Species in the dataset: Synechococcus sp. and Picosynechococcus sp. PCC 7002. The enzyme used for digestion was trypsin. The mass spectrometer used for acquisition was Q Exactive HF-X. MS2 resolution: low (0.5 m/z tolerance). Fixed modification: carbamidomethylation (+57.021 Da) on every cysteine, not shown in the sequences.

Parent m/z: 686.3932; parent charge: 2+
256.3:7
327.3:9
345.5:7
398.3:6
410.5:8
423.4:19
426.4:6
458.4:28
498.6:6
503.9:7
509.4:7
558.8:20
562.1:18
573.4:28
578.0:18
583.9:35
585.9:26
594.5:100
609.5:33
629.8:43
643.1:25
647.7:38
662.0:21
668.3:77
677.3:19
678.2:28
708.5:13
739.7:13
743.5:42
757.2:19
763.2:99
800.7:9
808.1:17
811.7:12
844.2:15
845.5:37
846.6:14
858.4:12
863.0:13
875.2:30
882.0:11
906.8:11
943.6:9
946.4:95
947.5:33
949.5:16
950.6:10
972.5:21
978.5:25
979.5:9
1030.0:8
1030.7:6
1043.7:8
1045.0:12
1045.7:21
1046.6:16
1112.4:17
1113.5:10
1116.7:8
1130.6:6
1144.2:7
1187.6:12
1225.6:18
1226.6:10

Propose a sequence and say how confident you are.
LAAAVTHVWYLK
Confidence: almost certain

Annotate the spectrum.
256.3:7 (b3)
327.3:9 (b4)
345.5:7 (unknown)
398.3:6 (a5)
410.5:8 (unknown)
423.4:19 (y3)
426.4:6 (b5)
458.4:28 (unknown)
498.6:6 (unknown)
503.9:7 (unknown)
509.4:7 (b6-H2O)
558.8:20 (unknown)
562.1:18 (unknown)
573.4:28 (unknown)
578.0:18 (unknown)
583.9:35 (unknown)
585.9:26 (unknown)
594.5:100 (y10++)
609.5:33 (y4)
629.8:43 (y11++)
643.1:25 (unknown)
647.7:38 (unknown)
662.0:21 (unknown)
668.3:77 (unknown)
677.3:19 (p-H2O++)
678.2:28 (unknown)
708.5:13 (y5)
739.7:13 (unknown)
743.5:42 (unknown)
757.2:19 (unknown)
763.2:99 (unknown)
800.7:9 (unknown)
808.1:17 (unknown)
811.7:12 (unknown)
844.2:15 (unknown)
845.5:37 (y6)
846.6:14 (y6 iso1)
858.4:12 (unknown)
863.0:13 (unknown)
875.2:30 (unknown)
882.0:11 (unknown)
906.8:11 (unknown)
943.6:9 (unknown)
946.4:95 (y7)
947.5:33 (y7 iso1)
949.5:16 (b9)
950.6:10 (b9 iso1)
972.5:21 (unknown)
978.5:25 (unknown)
979.5:9 (unknown)
1030.0:8 (unknown)
1030.7:6 (unknown)
1043.7:8 (unknown)
1045.0:12 (unknown)
1045.7:21 (y8)
1046.6:16 (y8 iso1)
1112.4:17 (unknown)
1113.5:10 (unknown)
1116.7:8 (y9)
1130.6:6 (unknown)
1144.2:7 (unknown)
1187.6:12 (y10)
1225.6:18 (b11)
1226.6:10 (b11 iso1)

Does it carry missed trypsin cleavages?
No, none.

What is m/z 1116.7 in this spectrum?
At m/z 1116.7: y9, corresponding to the last 9 residues (AVTHVWYLK), charge 1+.

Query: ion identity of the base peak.
m/z 594.5 = y10++; the last 10 residues (AAVTHVWYLK), charge 2+.